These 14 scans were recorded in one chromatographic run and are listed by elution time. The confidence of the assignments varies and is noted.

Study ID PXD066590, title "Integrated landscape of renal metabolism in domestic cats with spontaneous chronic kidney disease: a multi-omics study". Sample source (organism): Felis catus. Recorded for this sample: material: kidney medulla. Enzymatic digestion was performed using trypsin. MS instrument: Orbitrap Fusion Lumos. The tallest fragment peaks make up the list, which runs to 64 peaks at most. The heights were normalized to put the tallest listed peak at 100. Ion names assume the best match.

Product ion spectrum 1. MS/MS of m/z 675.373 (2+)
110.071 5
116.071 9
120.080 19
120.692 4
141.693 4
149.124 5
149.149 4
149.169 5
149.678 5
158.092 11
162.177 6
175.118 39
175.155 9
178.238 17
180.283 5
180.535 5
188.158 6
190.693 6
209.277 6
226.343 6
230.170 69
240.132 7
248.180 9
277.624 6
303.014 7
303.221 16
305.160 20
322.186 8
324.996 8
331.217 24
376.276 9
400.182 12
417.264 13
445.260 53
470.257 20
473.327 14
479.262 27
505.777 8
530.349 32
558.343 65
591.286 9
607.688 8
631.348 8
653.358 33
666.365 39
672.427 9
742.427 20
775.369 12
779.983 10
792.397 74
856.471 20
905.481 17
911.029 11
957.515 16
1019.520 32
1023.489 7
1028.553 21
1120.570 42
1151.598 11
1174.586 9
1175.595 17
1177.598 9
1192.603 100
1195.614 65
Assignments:
175.118: y1 +R
322.186: y2 +F
792.397: y7
905.481: y8 +L
1019.520: y9 +N
331.217: b1 +[+229.1629]-T
445.260: b2 +N
558.343: b3 +L
742.427: b5 +PS
856.471: b6 +N
957.515: b7 +T
1028.553: b8 +A
158.092: y1-NH3
305.160: y2-NH3
591.286: y5-NH3
775.369: y7-NH3
303.221: a1
417.264: a2
530.349: a3
666.365: parent-H2O^2
400.182: internal PSNT
120.080: imm. F
230.170: intact tag
What it could be: {"[+229.1629]-TNLPSNTAFR": 0.99}
Mods: a TMT 6/10/11-plex tag on the N-terminus; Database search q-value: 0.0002

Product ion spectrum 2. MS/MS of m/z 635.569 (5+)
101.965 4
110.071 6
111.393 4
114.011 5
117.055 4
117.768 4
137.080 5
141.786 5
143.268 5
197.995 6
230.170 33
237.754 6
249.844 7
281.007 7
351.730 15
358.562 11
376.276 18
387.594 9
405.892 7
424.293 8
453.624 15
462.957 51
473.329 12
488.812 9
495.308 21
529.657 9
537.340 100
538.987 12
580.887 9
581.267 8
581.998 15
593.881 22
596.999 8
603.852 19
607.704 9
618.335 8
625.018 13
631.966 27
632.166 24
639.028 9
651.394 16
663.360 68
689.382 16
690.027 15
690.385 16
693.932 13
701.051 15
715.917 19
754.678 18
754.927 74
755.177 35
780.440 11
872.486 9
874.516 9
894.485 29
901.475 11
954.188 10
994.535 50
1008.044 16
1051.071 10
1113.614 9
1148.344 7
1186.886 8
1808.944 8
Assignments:
376.276: y1 +K[+229.1629]
424.293: y3^2 +NK[+229.1629]
488.812: y4^2 +E
537.340: y5^2 +P
358.562: y5^3
593.881: y6^2 +L
651.394: y7^2 +D
715.917: y8^2 +E
780.440: y9^2 +E
894.485: y11^2 +PM
351.730: b2^2 +[+229.1629]-K[+229.1629]D
580.887: b4^2 +TK[+229.1629]
387.594: b4^3
693.932: b6^2 +PE
462.957: b6^3
495.308: b7^3 +P
538.987: b8^3 +M
581.998: b9^3 +E
625.018: b10^3 +E
994.535: b11^2 +D
663.360: b11^3
1051.071: b12^2 +L
701.051: b12^3
631.966: parent-H2O^5
632.166: parent-NH3^5
230.170: intact tag
What it could be: {"[+229.1629]-K[+229.1629]DTK[+229.1629]PEPMEEDLPENK[+229.1629]K[+229.1629]": 0.99}
Mods: a TMT 6/10/11-plex tag on the N-terminus, a TMT 6/10/11-plex tag on K1, a TMT 6/10/11-plex tag on K4, a TMT 6/10/11-plex tag on K16 and a TMT 6/10/11-plex tag on K17; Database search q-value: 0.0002

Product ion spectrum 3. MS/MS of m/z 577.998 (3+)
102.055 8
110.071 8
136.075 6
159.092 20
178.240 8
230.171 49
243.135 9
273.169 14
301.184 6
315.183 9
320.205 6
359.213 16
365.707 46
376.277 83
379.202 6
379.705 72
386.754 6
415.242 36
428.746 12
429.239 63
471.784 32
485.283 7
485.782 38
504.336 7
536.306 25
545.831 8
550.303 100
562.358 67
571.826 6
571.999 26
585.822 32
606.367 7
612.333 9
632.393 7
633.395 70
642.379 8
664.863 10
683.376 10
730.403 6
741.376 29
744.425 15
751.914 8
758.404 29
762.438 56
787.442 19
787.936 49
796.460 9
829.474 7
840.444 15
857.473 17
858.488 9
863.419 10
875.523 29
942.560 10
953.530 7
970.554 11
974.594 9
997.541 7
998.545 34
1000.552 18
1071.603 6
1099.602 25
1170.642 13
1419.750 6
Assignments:
376.277: y1 +K[+229.1629]
562.358: y2 +W
633.395: y3 +A
762.438: y4 +E
875.523: y5 +L
974.594: y6 +V
315.183: b3^2 +[+229.1629]-REN
758.404: b4 +E
379.705: b4^2
857.473: b5 +V
429.239: b5^2
970.554: b6 +L
485.782: b6^2
1099.602: b7 +E
550.303: b7^2
1170.642: b8 +A
585.822: b8^2
273.169: y2-NH3^2
744.425: y4-H2O
858.488: y5-NH3
664.863: y9-H2O^2
612.333: b3-NH3
741.376: b4-NH3
840.444: b5-NH3
953.530: b6-NH3
730.403: a4
829.474: a5
942.560: a6
1071.603: a7
571.999: parent-H2O^3
243.135: internal LE
102.055: imm. E
159.092: imm. W
230.171: intact tag
What it could be: {"[+229.1629]-RENEVLEAWK[+229.1629]": 0.99}
Mods: a TMT 6/10/11-plex tag on the N-terminus and a TMT 6/10/11-plex tag on K10; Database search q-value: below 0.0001

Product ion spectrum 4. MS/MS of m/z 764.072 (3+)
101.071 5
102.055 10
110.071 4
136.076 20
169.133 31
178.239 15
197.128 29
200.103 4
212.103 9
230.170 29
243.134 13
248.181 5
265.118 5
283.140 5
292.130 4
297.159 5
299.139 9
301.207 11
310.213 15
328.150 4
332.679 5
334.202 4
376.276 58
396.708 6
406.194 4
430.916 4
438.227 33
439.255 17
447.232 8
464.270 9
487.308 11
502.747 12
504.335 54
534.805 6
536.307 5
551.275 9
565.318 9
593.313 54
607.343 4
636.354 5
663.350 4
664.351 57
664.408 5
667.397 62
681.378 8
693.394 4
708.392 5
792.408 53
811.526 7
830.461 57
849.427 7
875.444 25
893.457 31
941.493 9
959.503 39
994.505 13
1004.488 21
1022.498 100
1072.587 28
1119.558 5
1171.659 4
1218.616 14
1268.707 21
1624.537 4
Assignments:
376.276: y1 +K[+229.1629]
504.335: y2 +Q
667.397: y3 +Y
334.202: y3^2
830.461: y4 +Y
959.503: y5 +E
1072.587: y6 +L
1171.659: y7 +V
1268.707: y8 +P
301.207: b1 +[+229.1629]-A
464.270: b2 +Y
593.313: b3 +E
664.351: b4 +A
792.408: b5 +Q
893.457: b6 +T
1022.498: b7 +E
1119.558: b8 +P
1218.616: b9 +V
487.308: y2-NH3
941.493: y5-H2O
875.444: b6-H2O
1004.488: b7-H2O
565.318: a3
636.354: a4
994.505: a7
169.133: internal PV-CO
197.128: internal PV
200.103: internal AQ
243.134: internal LE
292.130: internal YQ
310.213: internal PVL
328.150: internal TEP
406.194: internal LEY
439.255: internal EPVL
101.071: imm. Q
102.055: imm. E
136.076: imm. Y
230.170: intact tag
What it could be: {"[+229.1629]-AYEAQTEPVLEYYQK[+229.1629]": 0.99}
Mods: a TMT 6/10/11-plex tag on the N-terminus and a TMT 6/10/11-plex tag on K15; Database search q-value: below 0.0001

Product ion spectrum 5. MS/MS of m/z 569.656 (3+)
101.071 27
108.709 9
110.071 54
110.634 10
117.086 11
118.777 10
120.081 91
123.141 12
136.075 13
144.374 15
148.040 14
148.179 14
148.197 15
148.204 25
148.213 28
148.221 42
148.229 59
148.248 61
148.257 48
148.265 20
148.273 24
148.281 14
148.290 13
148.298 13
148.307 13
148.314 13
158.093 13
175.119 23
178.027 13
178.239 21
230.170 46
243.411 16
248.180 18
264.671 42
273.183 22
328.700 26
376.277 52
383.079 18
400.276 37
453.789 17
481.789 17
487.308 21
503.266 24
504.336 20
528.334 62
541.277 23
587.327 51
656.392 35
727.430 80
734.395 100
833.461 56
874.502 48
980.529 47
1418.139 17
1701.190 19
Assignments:
175.119: y1 +R
587.327: y5
734.395: y6 +F
833.461: y7 +V
980.529: y8 +F
400.276: b2 +[+229.1629]-AV
528.334: b3 +Q
656.392: b4 +Q
727.430: b5 +A
874.502: b6 +F
158.093: y1-NH3
101.071: imm. Q
120.081: imm. F
230.170: intact tag
What it could be: {"[+229.1629]-AVQQAFVFGQNLR": 0.99}
Mods: a TMT 6/10/11-plex tag on the N-terminus; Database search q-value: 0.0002

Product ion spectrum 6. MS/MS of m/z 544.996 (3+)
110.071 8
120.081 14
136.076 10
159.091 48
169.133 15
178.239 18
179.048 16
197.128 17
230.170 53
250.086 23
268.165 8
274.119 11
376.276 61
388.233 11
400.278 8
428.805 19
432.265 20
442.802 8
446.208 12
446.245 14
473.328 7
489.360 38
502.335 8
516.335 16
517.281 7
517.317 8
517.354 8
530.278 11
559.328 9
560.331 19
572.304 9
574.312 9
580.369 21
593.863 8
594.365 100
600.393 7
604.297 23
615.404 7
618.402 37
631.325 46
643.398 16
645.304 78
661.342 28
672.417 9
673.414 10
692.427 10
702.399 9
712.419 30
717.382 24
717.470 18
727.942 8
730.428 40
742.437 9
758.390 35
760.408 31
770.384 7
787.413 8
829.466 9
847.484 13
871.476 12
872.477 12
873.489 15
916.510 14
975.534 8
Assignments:
376.276: y1 +K[+229.1629]
489.360: y2 +L
618.402: y3 +E
717.470: y4 +V
400.278: b2 +[+229.1629]-AV
643.398: b5 +GSV
730.428: b6 +S
916.510: b7 +W
600.393: y3-H2O
712.419: b6-H2O
615.404: a5
159.091: imm. W
230.170: intact tag
What it could be: {"[+229.1629]-AVGSVSWVELK[+229.1629]": 0.99}
Mods: a TMT 6/10/11-plex tag on the N-terminus and a TMT 6/10/11-plex tag on K11; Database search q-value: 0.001

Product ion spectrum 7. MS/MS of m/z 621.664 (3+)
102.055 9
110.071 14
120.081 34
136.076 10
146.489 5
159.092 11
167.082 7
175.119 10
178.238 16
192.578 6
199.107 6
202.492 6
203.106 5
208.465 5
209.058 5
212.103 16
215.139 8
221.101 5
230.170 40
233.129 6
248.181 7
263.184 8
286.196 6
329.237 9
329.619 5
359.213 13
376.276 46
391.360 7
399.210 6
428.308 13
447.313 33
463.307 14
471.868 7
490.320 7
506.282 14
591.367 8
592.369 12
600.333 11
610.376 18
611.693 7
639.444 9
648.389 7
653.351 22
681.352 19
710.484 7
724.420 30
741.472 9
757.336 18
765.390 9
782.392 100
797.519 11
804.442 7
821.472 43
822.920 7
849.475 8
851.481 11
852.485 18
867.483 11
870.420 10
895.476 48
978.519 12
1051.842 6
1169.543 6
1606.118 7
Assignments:
376.276: y1 +K[+229.1629]
447.313: y2 +A
610.376: y3 +Y
724.420: y4 +N
821.472: y5 +P
359.213: b1 +[+229.1629]-E
506.282: b2 +F
653.351: b3 +F
782.392: b4 +E
895.476: b5 +I
592.369: y3-H2O
804.442: y5-NH3
978.519: b6-CH4SO
867.483: a5
600.333: parent-CH4SO^3
212.103: internal PN
102.055: imm. E
120.081: imm. F
136.076: imm. Y
230.170: intact tag
What it could be: {"[+229.1629]-EFFEIM[+15.9949]PNYAK[+229.1629]": 0.99}
Mods: a TMT 6/10/11-plex tag on the N-terminus, oxidation on M6 and a TMT 6/10/11-plex tag on K11; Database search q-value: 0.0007

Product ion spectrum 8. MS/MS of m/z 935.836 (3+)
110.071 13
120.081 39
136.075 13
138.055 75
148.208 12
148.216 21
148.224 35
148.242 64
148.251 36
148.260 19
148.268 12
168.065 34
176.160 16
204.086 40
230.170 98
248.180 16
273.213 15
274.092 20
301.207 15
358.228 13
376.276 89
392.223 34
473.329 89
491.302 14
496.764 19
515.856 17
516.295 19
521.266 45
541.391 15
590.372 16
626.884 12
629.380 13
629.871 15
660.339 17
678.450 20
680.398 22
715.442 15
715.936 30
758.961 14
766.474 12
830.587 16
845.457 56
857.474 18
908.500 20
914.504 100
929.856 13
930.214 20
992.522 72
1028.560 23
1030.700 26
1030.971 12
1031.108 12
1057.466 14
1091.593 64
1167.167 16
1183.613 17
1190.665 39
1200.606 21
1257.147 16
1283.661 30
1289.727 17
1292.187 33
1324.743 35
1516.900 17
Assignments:
376.276: y1 +K[+229.1629]
491.302: y2 +D
590.372: y3 +V
1028.560: y7
1200.606: y9 +GD
301.207: b1 +[+229.1629]-A
660.339: b4 +TEE
629.871: b7^2 +QLK[+229.1629]
680.398: b8^2 +T
273.213: a1
914.504: parent-CH4SO^3
120.081: imm. F
230.170: intact tag
What it could be: {"[+229.1629]-ATEEQLK[+229.1629]TVM[+15.9949]GDFGSFVDK[+229.1629]": 0.99}
Mods: a TMT 6/10/11-plex tag on the N-terminus, a TMT 6/10/11-plex tag on K7, oxidation on M10 and a TMT 6/10/11-plex tag on K19; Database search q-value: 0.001

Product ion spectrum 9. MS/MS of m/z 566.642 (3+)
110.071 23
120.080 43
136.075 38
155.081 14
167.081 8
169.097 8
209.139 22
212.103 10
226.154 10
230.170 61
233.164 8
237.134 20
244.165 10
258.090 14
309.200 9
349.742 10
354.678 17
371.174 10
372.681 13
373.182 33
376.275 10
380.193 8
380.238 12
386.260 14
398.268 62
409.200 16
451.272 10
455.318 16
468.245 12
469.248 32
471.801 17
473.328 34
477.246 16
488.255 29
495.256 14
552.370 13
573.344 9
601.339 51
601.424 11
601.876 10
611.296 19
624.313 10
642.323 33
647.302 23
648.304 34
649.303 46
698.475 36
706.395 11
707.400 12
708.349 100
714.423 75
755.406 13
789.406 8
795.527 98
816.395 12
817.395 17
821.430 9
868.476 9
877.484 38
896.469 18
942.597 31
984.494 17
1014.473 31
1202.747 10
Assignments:
611.296: y4
708.349: y5 +P
354.678: y5^2
821.430: y6 +L
984.494: y7 +Y
488.255: b2 +[+229.1629]-EE
601.339: b3 +I
714.423: b4 +I
877.484: b5 +Y
573.344: a3
371.174: internal LPC[+57.0215]
136.075: imm. Y
230.170: intact tag
What it could be: {"[+229.1629]-EEIIYLPC[+57.0215]IYR": 0.99}
Mods: a TMT 6/10/11-plex tag on the N-terminus and carbamidomethylation on C8; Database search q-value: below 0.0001

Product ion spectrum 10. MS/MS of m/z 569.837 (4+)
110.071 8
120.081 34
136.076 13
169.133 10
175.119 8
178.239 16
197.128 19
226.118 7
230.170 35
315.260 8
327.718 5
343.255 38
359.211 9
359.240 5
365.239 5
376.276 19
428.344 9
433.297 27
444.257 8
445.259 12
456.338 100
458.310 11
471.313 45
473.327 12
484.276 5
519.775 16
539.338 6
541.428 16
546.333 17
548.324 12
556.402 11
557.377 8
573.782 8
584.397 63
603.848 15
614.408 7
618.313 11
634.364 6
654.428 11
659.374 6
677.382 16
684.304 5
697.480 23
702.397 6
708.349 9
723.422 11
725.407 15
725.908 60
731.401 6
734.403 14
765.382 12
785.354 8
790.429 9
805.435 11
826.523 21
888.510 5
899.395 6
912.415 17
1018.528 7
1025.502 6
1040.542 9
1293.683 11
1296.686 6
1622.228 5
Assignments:
376.276: y1 +K[+229.1629]
433.297: y2 +G
548.324: y3 +D
734.403: y4 +W
546.333: y5^2 +K[+229.1629]
603.848: y6^2 +D
677.382: y7^2 +F
725.908: y8^2 +P
484.276: y8^3
790.429: y9^2 +E
343.255: b1 +[+229.1629]-L
471.313: b2 +Q
584.397: b3 +L
697.480: b4 +L
826.523: b5 +E
315.260: a1
556.402: a3
659.374: internal DK[+229.1629]W
120.081: imm. F
230.170: intact tag
What it could be: {"[+229.1629]-LQLLEPFDK[+229.1629]WDGK[+229.1629]": 0.99}
Mods: a TMT 6/10/11-plex tag on the N-terminus, a TMT 6/10/11-plex tag on K9 and a TMT 6/10/11-plex tag on K13; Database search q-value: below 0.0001

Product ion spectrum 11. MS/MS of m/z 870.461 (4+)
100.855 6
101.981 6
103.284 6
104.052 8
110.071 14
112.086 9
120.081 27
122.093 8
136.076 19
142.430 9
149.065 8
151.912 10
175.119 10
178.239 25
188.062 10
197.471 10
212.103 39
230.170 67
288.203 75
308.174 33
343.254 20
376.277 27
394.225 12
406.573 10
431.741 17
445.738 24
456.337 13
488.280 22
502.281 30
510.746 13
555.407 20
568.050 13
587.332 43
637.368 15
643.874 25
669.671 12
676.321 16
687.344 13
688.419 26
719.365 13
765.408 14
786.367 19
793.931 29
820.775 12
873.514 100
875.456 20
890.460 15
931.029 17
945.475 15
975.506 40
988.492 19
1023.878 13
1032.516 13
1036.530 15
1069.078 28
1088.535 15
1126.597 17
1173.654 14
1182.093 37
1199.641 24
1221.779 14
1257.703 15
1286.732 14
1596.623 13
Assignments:
175.119: y1 +R
288.203: y2 +L
394.225: y6^2
1182.093: y21^2
308.174: b3^2 +[+229.1629]-RND
890.460: b5 +FQ
445.738: b5^2
502.281: b6^2 +L
1173.654: b8 +IG
587.332: b8^2
1286.732: b9 +I
643.874: b9^2
765.408: b11^2 +QD
793.931: b12^2 +G
875.456: b13^2 +Y
975.506: b15^2 +LS
1088.535: y19-NH3^2
112.086: imm. R-NH3
120.081: imm. F
136.076: imm. Y
230.170: intact tag
What it could be: {"[+229.1629]-RNDFQLIGIQDGYLSLLQDSGEVREDLR": 0.90}
Mods: a TMT 6/10/11-plex tag on the N-terminus; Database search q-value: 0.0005

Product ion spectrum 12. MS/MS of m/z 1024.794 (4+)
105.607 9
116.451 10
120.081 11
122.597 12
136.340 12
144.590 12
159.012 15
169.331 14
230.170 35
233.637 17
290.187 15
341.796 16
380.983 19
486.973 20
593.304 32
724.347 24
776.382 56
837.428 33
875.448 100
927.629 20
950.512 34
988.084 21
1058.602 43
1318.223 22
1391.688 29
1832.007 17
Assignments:
593.304: y5
724.347: y6 +M
837.428: y7 +L
950.512: y8 +I
1391.688: y13
776.382: b5
875.448: b6 +V
927.629: internal PVLFLK[+229.1629]
120.081: imm. F
230.170: intact tag
What it could be: {"[+229.1629]-EMQSAVPSEPVLFLK[+229.1629]PSTAYAPEGSAILMPAYSR": 0.60}

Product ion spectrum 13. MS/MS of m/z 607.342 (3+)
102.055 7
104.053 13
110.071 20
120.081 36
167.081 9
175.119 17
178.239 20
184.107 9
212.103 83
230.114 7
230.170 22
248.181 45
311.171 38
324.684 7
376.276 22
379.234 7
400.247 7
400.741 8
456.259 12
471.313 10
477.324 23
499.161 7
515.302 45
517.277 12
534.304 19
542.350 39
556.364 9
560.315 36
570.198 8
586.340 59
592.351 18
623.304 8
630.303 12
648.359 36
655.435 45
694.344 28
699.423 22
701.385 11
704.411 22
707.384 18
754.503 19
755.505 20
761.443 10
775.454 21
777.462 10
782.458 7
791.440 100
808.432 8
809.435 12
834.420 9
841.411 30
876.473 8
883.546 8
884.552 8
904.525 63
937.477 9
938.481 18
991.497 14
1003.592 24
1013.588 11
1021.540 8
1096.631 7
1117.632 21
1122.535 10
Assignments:
175.119: y1 +R
560.315: y5
707.384: y6 +F
808.432: y7 +T
937.477: y8 +E
471.313: b2 +[+229.1629]-LQ
542.350: b3 +A
655.435: b4 +L
754.503: b5 +V
883.546: b6 +E
102.055: imm. E
120.081: imm. F
230.170: intact tag
884.552: b6 13C
What it could be: {"[+229.1629]-LQALVEETFGSQLR": 0.99}
Mods: a TMT 6/10/11-plex tag on the N-terminus; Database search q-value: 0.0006

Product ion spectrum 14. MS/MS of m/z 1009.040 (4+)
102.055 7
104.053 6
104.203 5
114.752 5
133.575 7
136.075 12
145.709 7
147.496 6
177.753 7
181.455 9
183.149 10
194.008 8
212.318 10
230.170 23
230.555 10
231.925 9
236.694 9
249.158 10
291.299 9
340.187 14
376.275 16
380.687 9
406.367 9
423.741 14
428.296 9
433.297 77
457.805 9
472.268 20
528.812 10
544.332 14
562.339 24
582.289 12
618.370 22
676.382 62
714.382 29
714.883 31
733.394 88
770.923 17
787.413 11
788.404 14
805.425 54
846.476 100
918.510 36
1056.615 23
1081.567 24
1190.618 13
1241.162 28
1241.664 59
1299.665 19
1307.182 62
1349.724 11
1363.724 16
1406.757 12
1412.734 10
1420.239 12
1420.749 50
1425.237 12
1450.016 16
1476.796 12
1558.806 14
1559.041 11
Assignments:
376.275: y1 +K[+229.1629]
433.297: y2 +G
562.339: y3 +E
676.382: y4 +N
805.425: y5 +E
918.510: y6 +I
1081.567: y7 +Y
1190.618: y17^2
618.370: b4
733.394: b5 +D
846.476: b6 +L
1056.615: b8 +PI
1241.162: b19^2
1420.239: b22^2 +MLN
1476.796: b23^2 +L
544.332: y3-H2O
787.413: y5-H2O
788.404: y5-NH3
340.187: internal PIE
582.289: internal PIENQ
102.055: imm. E
104.053: imm. M
136.075: imm. Y
230.170: intact tag
1241.664: b19^2 13C
What it could be: {"[+229.1629]-TSTVDLPIENQLLWQIDREMLNLYIENEGK[+229.1629]": 0.90}
Mods: a TMT 6/10/11-plex tag on the N-terminus and a TMT 6/10/11-plex tag on K30; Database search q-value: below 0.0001